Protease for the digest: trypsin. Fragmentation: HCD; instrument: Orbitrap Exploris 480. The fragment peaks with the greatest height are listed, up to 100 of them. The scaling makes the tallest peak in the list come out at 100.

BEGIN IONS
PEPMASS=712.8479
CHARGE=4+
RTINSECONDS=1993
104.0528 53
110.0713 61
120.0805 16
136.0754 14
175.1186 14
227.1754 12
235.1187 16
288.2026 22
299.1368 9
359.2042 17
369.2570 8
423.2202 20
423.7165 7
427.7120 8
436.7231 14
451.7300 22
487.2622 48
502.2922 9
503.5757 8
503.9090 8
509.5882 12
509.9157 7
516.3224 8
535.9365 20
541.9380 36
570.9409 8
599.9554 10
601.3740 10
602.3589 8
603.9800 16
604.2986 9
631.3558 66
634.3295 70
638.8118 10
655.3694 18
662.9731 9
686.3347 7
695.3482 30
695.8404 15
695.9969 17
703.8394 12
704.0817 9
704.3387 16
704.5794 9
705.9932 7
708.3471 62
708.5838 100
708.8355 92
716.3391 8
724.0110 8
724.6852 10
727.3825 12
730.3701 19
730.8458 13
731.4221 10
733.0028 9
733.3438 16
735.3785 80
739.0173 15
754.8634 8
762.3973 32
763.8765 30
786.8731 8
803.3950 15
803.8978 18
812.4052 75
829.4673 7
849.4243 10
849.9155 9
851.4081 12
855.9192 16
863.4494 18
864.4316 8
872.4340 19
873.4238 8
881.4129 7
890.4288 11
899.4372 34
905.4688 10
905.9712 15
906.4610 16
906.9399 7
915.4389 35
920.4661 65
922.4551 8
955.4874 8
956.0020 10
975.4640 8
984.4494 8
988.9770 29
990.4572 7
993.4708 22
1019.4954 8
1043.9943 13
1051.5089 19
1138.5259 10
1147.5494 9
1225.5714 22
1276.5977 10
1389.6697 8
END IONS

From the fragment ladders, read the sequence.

For the precursor at m/z 712.8479 in charge state 4+, the neutral mass is 2847.362 Da.

y series from the C-terminal end, starting value H2O + H+ (19.018):
y1 175.1186: +156.1008 = R
y3 359.2042: +184.0856 = possibly P + S
y(n) 487.2622: +128.0580 = possibly Q, or A + G
y(n) 634.3295: +147.0673 = F
y(n) 735.3785: +101.0490 = T
y(n) 872.4340: +137.0555 = H
y(n) 1019.4954: +147.0614 = F
y(n) 1147.5494: +128.0540 = Q
y(n) 1276.5977: +129.0483 = E
y(n) 1389.6697: +113.0720 = L/I
Delta mass, final y ion to intact peptide (MH+): 1458.70 = an unassigned stretch

From a start of one proton (1.007), the b ions read from the N-terminal end:
b(n) 369.2570: +368.2497 = an unassigned stretch
b(n) 516.3224: +147.0654 = F
b(n) 631.3558: +115.0334 = D
b(n) 762.3973: +131.0415 = M
b(n) 863.4494: +101.0521 = T
b(n) 920.4661: +57.0167 = G
b(n) 1051.5089: +131.0428 = M
b(n) 1138.5259: +87.0170 = S
b(n) 1225.5714: +87.0455 = S

Across the two ladders, b 1225.5714 to the complement of y 1389.6697: 234.14 = an unassigned stretch

Putting the steps together: [gap 368.2497]FDMTGMSS[gap 234.14]LEQFHTF[gap 128.0580][gap 184.0856]R. This is not a full sequence. L is written for L/I.

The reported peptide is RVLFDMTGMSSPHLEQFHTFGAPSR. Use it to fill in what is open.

The gap of 368.2497 is RVL, calculated 368.254.
The gap of 234.14 is PH, calculated 234.112.
The gap of 128.0580 is GA, calculated 128.059.
The gap of 184.0856 is PS, calculated 184.085.
The whole peptide comes to 2847.358 Da, against 2847.362 measured.

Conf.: 99%
Peak assignments:
Imm-M	104.0528
Imm-H	110.0713
b(2)-NH3²⁺	120.0805
y(1)	175.1186
PH internal	235.1187
y(3)	359.2042
b(3)	369.2570
b(7)-H2O²⁺	423.2202
b(7)-NH3²⁺	423.7165
y(8)-H2O²⁺	427.7120
y(8)²⁺	436.7231
b(8)-H2O²⁺	451.7300
y(5)	487.2622
y(13)³⁺	509.5882
b(4)	516.3224
y(14)³⁺	541.9380
y(15)³⁺	570.9409
y(16)³⁺	599.9554
b(5)	631.3558
y(6)	634.3295
y(11)²⁺	638.8118
y(12)-H2O²⁺	686.3347
y(12)²⁺	695.3482
precursor-H2O⁴⁺	708.3471
precursor-NH3⁴⁺	708.5838
precursor-NH3⁴⁺ iso1	708.8355
y(7)	735.3785
b(19)³⁺	739.0173
y(13)-H2O²⁺	754.8634
b(6)	762.3973
y(13)²⁺	763.8765
y(14)-H2O²⁺	803.3950
y(14)-NH3²⁺	803.8978
y(14)²⁺	812.4052
b(15)²⁺	851.4081
y(15)²⁺	855.9192
b(7)	863.4494
y(8)	872.4340
y(16)-H2O²⁺	890.4288
y(16)²⁺	899.4372
b(16)²⁺	915.4389
b(8)	920.4661
y(18)-H2O²⁺	984.4494
b(17)²⁺	988.9770
y(18)²⁺	993.4708
y(9)	1019.4954
y(19)²⁺	1043.9943
b(9)	1051.5089
b(10)	1138.5259
y(10)	1147.5494
b(11)	1225.5714
y(11)	1276.5977
y(12)	1389.6697